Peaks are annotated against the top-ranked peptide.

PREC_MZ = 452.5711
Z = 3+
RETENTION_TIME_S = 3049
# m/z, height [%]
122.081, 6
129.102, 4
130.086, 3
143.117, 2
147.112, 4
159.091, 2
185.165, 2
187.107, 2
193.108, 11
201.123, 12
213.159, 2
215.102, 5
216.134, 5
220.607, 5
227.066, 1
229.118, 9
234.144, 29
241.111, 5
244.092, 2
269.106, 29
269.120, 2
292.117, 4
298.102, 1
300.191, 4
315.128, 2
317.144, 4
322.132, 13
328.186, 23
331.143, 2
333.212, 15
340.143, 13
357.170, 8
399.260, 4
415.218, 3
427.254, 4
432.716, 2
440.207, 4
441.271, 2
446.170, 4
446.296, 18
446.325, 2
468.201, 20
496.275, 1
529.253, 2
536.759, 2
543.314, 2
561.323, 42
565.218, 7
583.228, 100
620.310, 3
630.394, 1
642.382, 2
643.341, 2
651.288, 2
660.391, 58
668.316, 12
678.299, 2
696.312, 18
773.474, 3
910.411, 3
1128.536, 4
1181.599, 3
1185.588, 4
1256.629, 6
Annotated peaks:
- 147.112: y1 +K
- 234.144: y2 +S
- 333.212: y3 +V
- 446.296: y4 +L
- 561.323: y5 +D
- 660.391: y6 +V
- 773.474: y7 +I
- 269.106: b2 +HM
- 340.143: b3 +A
- 468.201: b4 +Q
- 583.228: b5 +D
- 292.117: b5(2+)
- 696.312: b6 +I
- 910.411: b8 +VD
- 129.102: y1-H2O
- 130.086: y1-NH3
- 216.134: y2-H2O
- 543.314: y5-H2O
- 642.382: y6-H2O
- 322.132: b3-H2O
- 565.218: b5-H2O
- 678.299: b6-H2O
- 241.111: a2
- 440.207: a4
- 668.316: a6
- 185.165: internal IV-CO
- 187.107: internal VS
- 201.123: internal DI-CO
- 213.159: internal IV
- 215.102: internal VD
- 229.118: internal DI
- 244.092: internal QD
- 300.191: internal LVS
- 315.128: internal AQD
- 328.186: internal DIV
- 331.143: internal MAQ
- 415.218: internal DLVS
- 427.254: internal VDLV
- 441.271: internal IVDL
- 446.170: internal MAQD
Candidates: {"HMAQDIVDLVSK": "99%"}
Modifications: none | Monoisotopic mass: 1354.6915 Da | Error: -0.0 ppm | Share of listed intensity explained: 86% | Species: Staphylococcus aureus | Stretches of unproven order: H1-M2

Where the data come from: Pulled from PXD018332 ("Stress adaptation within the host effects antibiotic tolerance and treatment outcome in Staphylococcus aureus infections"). Organism: Staphylococcus aureus. The sample: extract: insoluble protein fraction, trypsin digest. The digestion used trypsin. Measurements were performed with Q Exactive as the instrument.